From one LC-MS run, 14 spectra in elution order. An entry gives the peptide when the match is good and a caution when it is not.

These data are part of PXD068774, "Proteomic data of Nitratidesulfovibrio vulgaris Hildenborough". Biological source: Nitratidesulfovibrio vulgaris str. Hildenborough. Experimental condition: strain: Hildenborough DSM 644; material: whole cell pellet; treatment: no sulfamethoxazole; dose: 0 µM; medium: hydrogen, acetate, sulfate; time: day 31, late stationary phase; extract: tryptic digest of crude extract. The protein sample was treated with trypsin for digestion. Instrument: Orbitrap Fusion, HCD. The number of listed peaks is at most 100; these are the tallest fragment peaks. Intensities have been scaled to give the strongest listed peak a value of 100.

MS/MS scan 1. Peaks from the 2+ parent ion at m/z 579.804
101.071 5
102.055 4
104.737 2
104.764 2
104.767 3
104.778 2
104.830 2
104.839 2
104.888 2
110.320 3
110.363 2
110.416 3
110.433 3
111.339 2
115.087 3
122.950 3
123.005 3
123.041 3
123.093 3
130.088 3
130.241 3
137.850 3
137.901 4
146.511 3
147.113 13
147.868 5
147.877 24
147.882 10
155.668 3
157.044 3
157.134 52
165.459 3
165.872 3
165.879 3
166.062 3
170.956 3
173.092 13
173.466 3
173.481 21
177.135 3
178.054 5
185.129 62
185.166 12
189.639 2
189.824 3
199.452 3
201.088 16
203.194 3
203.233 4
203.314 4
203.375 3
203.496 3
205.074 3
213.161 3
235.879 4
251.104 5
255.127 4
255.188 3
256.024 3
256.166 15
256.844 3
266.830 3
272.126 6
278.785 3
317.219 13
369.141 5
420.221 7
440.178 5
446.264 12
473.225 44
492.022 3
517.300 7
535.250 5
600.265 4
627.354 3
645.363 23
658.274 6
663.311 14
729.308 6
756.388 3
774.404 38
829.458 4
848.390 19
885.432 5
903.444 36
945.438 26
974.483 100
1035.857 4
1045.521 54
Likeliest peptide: IAAEEQAEAVK (confidence 99%)
Bonds covered: 9 of 10
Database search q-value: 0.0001
Fragment annotation: y9 at 974.483, b2 at 185.129, y10 at 1045.521, a2 at 157.134, y7 at 774.404, y8 at 903.444, y6 at 645.363, AE internal at 201.088, b3 at 256.166, AE-CO internal at 173.092, y1 at 147.113, y3 at 317.219, y4 at 446.264, y5 at 517.300, AAE internal at 272.126, Q immonium at 101.071, y8-H2O at 885.432, E immonium at 102.055, y7-H2O at 756.388, y6-H2O at 627.354, y1-NH3 at 130.088

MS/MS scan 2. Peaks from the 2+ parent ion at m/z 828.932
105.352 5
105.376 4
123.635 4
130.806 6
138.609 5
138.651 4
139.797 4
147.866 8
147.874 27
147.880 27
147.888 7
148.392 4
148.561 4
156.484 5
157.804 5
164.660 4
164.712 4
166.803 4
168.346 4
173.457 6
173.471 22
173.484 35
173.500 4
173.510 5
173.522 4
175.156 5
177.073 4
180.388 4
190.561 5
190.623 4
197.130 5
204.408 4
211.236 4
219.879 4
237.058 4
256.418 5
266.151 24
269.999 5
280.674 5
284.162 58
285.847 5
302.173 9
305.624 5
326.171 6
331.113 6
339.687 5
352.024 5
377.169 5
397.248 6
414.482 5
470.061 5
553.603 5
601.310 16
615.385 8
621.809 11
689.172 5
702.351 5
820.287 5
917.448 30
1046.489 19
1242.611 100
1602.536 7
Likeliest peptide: VTTLPVEGSATPASGNR (confidence 90%)
Bonds covered: 6 of 16
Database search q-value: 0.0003
Fragment annotation: y13 at 1242.611, b3-H2O at 284.162, y10 at 917.448, y11 at 1046.489, y6 at 601.310, y13++ at 621.809, b3 at 302.173, PVE internal at 326.171, b4-H2O at 397.248, y7 at 702.351, PV internal at 197.130

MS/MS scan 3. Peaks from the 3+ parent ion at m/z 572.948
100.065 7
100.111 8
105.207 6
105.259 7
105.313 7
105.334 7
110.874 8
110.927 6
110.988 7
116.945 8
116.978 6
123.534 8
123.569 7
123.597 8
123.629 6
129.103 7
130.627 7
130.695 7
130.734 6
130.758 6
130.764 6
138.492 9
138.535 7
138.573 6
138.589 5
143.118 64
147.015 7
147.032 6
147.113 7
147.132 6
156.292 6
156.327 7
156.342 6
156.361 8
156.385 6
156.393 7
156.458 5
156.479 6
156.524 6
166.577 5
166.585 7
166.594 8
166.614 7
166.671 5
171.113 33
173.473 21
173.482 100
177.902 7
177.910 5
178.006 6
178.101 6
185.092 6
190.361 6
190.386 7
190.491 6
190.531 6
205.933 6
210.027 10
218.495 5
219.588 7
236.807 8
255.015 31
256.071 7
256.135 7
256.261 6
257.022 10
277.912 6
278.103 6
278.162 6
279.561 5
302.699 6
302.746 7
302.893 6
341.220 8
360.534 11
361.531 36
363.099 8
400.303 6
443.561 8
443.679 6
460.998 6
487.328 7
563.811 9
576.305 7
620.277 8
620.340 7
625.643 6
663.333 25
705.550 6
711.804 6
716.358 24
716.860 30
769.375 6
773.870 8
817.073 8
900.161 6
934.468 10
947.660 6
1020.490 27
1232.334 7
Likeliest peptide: AVDPEGKDEISTEQAK (confidence 90%)
Bonds covered: 6 of 15
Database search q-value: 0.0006
Fragment annotation: a2 at 143.118, b2 at 171.113, y13++ isotope at 716.860, y9 at 1020.490, y6 at 663.333, y13++ at 716.358, y14++ at 773.870, y5 at 576.305, y1-H2O at 129.103, y1 at 147.113

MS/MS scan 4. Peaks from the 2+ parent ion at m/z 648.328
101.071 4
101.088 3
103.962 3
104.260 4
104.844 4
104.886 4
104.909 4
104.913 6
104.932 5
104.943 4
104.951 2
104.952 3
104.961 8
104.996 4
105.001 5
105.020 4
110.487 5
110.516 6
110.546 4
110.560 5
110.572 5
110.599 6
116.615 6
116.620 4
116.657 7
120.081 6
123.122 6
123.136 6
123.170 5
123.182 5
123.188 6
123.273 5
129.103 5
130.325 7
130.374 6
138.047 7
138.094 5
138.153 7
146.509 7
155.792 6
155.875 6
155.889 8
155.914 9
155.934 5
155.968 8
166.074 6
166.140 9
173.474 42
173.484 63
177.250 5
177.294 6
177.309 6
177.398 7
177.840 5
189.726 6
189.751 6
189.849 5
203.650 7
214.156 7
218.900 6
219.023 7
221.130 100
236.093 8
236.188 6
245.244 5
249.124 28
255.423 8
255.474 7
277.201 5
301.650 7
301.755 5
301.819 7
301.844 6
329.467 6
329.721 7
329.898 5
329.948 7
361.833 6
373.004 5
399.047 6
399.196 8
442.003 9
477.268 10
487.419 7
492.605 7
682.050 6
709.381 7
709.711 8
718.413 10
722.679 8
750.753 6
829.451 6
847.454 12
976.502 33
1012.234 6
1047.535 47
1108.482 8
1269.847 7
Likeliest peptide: TFAEELQTQTK (confidence 99%)
Bonds covered: 5 of 10
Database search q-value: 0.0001
Fragment annotation: a2 at 221.130, y9 at 1047.535, y8 at 976.502, b2 at 249.124, y7 at 847.454, y6 at 718.413, y4 at 477.268, F immonium at 120.081, y7-H2O at 829.451, y1-H2O at 129.103, Q immonium at 101.071

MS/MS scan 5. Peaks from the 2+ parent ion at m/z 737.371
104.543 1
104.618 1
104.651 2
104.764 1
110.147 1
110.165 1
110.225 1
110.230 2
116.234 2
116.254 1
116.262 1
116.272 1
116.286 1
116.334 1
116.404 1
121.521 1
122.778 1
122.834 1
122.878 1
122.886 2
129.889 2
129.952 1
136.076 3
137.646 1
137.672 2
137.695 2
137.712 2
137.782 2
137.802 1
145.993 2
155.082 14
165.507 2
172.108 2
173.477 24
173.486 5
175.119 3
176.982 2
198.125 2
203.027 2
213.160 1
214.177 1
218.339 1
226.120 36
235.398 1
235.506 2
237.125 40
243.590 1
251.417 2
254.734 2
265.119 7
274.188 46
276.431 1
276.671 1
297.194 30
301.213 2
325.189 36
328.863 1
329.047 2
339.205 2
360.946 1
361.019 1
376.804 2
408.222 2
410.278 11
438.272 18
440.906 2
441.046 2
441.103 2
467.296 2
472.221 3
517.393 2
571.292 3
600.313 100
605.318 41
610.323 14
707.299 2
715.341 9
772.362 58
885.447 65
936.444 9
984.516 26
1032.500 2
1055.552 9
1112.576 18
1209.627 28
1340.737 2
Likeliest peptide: TYPGAVLGDPNDVR (confidence 99%)
Bonds covered: 10 of 13
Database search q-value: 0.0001
Fragment annotation: y5 at 600.313, y8 at 885.447, y7 at 772.362, y2 at 274.188, y12++ at 605.318, a2 at 237.125, PGAV internal at 325.189, PGA internal at 226.120, y12 at 1209.627, y9 at 984.516, y11 at 1112.576, PGAVL internal at 438.272, PG internal at 155.082, y10 at 1055.552, y6 at 715.341, b2 at 265.119, y1 at 175.119, b6-H2O at 571.292, Y immonium at 136.076, b5-H2O at 472.221, VL internal at 213.160

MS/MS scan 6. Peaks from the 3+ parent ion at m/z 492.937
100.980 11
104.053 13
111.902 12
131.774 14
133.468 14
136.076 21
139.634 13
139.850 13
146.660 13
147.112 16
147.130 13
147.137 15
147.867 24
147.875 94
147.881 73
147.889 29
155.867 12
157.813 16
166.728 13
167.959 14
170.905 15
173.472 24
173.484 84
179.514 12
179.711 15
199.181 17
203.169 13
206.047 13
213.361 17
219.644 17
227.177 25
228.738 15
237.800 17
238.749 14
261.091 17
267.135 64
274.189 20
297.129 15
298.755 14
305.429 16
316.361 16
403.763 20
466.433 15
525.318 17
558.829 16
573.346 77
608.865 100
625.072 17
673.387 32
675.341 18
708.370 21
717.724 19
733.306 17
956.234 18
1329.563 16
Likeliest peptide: MEAPPVPRPVEVR (confidence 90%)
Bonds covered: 4 of 12
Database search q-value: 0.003
Fragment annotation: y11++ at 608.865, y10++ at 573.346, y12++ at 673.387, y2 at 274.189, b2 at 261.091, M immonium at 104.053

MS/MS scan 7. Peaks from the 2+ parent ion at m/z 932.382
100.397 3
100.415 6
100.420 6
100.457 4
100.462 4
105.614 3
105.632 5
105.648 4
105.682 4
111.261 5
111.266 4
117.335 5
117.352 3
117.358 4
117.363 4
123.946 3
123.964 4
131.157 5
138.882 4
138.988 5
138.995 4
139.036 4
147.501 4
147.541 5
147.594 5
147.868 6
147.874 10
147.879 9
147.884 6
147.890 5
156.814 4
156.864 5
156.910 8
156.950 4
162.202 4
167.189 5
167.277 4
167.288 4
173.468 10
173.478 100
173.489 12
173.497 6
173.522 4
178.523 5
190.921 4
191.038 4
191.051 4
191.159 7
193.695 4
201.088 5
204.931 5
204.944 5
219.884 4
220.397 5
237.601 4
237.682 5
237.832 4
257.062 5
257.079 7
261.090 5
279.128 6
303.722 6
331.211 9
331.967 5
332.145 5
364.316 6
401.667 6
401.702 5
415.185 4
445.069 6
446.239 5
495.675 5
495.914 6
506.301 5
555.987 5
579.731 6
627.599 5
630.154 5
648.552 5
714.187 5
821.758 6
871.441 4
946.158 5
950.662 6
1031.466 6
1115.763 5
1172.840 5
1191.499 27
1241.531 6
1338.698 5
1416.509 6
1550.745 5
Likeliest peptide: AEEEDVC[+57.0215]C[+57.0215]GFGGTFSAK (confidence 90%)
Bonds covered: 4 of 16
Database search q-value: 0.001
Fragment annotation: y11 at 1191.499, y10 at 1031.466, b2 at 201.088, y9 at 871.441

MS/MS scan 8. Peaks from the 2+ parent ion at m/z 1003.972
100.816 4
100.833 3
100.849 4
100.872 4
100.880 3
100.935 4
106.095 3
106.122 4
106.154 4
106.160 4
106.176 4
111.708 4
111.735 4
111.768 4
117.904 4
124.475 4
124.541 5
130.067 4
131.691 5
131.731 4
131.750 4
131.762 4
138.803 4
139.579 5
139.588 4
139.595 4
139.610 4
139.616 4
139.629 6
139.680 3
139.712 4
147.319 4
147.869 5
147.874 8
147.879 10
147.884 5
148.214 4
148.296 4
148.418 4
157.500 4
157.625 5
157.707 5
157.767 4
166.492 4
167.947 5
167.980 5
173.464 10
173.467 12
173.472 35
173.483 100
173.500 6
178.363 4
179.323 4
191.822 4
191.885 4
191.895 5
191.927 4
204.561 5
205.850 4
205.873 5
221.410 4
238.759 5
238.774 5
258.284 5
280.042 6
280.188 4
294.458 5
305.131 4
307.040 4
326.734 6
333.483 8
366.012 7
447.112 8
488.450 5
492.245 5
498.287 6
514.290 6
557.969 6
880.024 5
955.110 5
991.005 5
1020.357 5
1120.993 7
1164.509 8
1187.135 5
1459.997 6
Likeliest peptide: SEDTAILLEQC[+57.0215]TPGSETR (confidence 60%)
Fragment annotation: y10 at 1164.509, y4 at 492.245

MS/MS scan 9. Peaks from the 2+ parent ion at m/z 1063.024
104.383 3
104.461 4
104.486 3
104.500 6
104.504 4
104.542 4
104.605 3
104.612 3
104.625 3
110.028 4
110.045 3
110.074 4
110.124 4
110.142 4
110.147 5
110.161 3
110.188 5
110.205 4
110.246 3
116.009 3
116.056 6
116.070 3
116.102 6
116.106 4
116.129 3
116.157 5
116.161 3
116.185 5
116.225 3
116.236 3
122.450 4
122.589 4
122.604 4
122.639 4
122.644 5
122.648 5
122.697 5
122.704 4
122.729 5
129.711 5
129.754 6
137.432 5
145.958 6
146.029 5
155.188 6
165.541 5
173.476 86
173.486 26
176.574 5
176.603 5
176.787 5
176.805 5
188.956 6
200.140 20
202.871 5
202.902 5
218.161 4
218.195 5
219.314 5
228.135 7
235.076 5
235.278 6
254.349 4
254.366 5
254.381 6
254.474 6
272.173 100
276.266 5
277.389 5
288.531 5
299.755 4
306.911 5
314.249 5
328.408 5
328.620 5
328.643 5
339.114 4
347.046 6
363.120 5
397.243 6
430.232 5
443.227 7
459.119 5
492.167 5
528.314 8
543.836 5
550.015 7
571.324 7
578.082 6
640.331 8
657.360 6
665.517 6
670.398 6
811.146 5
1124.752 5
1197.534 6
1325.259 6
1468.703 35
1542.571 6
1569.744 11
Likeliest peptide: NISAGITPEAEDEQVAIDPR (confidence 90%)
Bonds covered: 7 of 19
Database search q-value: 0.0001
Fragment annotation: y2 at 272.173, y13 at 1468.703, a2 at 200.140, y14 at 1569.744, b7-NH3 at 640.331, y5 at 571.324, b2 at 228.135, b5 at 443.227, y6 at 670.398, b7 at 657.360

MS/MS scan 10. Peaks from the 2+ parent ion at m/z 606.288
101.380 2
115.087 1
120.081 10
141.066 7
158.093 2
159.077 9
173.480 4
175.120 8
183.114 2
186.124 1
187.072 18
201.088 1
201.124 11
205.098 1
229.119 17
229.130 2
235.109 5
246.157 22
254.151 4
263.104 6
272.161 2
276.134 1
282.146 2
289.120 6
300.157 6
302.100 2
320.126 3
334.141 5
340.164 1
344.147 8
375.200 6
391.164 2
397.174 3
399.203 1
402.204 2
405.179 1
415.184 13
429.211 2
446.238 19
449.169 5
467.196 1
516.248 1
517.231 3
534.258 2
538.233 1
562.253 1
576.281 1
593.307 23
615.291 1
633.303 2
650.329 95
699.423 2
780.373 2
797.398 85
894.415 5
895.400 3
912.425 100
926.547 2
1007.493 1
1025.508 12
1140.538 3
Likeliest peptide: ADIDFGFAEAR (confidence 99%)
Bonds covered: 10 of 10
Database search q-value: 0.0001
Fragment annotation: y8 at 912.425, y6 at 650.329, y7 at 797.398, y5 at 593.307, y2 at 246.157, y4 at 446.238, b2 at 187.072, DI internal at 229.119, b4 at 415.184, y9 at 1025.508, DI-CO internal at 201.124, F immonium at 120.081, a2 at 159.077, y1 at 175.120, DID internal at 344.147, b3 at 300.157, DF internal at 263.104, y3 at 375.200, DF-CO internal at 235.109, y8-H2O at 894.415, DFG internal at 320.126, y8-NH3 at 895.400, b4-H2O at 397.174, y10 at 1140.538, y6-NH3 at 633.303, a3 at 272.161, y4-NH3 at 429.211, y7-NH3 at 780.373, b3-H2O at 282.146, y1-NH3 at 158.093, y2-NH3 at 229.130, a5 at 534.258, AE internal at 201.088, GFA internal at 276.134, b5 at 562.253, FG internal at 205.098, y7++ at 399.203, GFAE internal at 405.179, y5-NH3 at 576.281, DFGF internal at 467.196, y9-H2O at 1007.493

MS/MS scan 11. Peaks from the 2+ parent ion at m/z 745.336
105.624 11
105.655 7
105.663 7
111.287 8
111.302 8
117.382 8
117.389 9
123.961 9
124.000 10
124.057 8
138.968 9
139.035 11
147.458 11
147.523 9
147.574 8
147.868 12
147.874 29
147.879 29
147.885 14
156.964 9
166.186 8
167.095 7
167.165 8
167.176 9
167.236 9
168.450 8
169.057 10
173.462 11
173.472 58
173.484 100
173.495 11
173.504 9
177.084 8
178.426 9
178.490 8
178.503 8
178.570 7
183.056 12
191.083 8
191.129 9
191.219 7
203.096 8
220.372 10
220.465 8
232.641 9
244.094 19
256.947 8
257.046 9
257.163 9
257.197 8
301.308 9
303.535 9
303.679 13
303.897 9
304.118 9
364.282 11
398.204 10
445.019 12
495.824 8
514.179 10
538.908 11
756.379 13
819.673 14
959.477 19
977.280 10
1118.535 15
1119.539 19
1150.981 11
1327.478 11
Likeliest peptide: GDAEGTGFSMYQVK (confidence 60%)
Fragment annotation: y8 at 959.477, b3 at 244.094

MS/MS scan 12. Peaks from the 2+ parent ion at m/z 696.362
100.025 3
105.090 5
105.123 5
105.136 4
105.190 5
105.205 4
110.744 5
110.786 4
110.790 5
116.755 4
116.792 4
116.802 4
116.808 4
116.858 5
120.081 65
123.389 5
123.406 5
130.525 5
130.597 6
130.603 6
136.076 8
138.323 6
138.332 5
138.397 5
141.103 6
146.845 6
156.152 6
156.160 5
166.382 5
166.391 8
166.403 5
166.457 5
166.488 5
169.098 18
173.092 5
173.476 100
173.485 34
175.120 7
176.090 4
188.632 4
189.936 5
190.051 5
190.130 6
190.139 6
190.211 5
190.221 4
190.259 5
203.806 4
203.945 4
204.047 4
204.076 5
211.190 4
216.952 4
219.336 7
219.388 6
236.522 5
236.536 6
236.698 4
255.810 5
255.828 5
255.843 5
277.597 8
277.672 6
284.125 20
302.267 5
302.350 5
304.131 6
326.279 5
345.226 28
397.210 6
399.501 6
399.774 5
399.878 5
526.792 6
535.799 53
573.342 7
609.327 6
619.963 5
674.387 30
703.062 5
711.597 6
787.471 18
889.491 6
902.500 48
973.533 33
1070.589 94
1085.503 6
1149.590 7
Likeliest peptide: SSFPADLTLDGLR (confidence 99%)
Bonds covered: 9 of 12
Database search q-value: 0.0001
Fragment annotation: y10 at 1070.589, F immonium at 120.081, y10++ at 535.799, y8 at 902.500, y9 at 973.533, y6 at 674.387, y3 at 345.226, PAD internal at 284.125, y7 at 787.471, PA internal at 169.098, y5 at 573.342, y1 at 175.120, y10-H2O++ at 526.792, PA-CO internal at 141.103, b3-H2O at 304.131, PADL internal at 397.210, y11++ at 609.327

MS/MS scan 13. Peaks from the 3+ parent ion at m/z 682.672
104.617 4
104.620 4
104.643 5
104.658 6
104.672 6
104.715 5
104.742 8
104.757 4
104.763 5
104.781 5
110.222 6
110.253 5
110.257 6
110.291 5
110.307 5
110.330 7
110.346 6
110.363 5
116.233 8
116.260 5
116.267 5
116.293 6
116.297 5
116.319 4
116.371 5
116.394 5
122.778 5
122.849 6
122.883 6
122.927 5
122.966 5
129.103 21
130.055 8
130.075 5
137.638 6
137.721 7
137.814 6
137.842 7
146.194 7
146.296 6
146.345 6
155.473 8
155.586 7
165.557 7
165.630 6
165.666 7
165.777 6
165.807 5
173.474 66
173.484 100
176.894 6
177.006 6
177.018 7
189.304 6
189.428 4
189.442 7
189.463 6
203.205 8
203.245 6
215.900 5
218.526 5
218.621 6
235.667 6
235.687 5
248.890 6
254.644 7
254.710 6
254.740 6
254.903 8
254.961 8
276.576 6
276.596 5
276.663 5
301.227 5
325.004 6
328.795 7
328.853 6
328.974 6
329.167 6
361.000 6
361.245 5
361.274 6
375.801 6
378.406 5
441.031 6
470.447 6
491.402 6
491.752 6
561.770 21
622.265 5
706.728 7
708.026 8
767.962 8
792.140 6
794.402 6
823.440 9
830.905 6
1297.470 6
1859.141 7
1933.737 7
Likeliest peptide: GKFDYLVTPC[+57.0215]ATC[+57.0215]TATIK (confidence 60%)
Fragment annotation: y10++ at 561.770, y1-H2O at 129.103, b7 at 823.440, y7 at 794.402, y3 at 361.245

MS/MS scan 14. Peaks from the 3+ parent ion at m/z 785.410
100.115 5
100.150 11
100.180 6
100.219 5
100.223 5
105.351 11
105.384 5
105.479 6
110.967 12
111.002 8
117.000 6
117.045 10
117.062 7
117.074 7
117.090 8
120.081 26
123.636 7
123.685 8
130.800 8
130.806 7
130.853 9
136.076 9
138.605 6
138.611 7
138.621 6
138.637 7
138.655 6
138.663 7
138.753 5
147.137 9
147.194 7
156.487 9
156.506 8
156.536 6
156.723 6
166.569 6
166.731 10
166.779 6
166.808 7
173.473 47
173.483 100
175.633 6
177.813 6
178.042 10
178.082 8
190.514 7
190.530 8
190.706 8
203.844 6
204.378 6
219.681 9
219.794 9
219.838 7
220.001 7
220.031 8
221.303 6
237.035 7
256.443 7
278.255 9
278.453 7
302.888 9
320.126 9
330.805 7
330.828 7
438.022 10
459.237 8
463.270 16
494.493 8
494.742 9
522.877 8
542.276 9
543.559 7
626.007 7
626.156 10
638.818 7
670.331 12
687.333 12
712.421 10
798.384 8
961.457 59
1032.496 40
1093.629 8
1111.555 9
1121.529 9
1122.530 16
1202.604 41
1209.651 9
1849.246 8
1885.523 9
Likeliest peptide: SASDLNVPLAAIGIAYQQGYFR (confidence 90%)
Bonds covered: 8 of 21
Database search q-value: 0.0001
Fragment annotation: y7 at 961.457, y10 at 1202.604, y8 at 1032.496, F immonium at 120.081, y5 at 670.331, b7 at 687.333, Y immonium at 136.076, b13 at 1209.651, y4 at 542.276, y6 at 798.384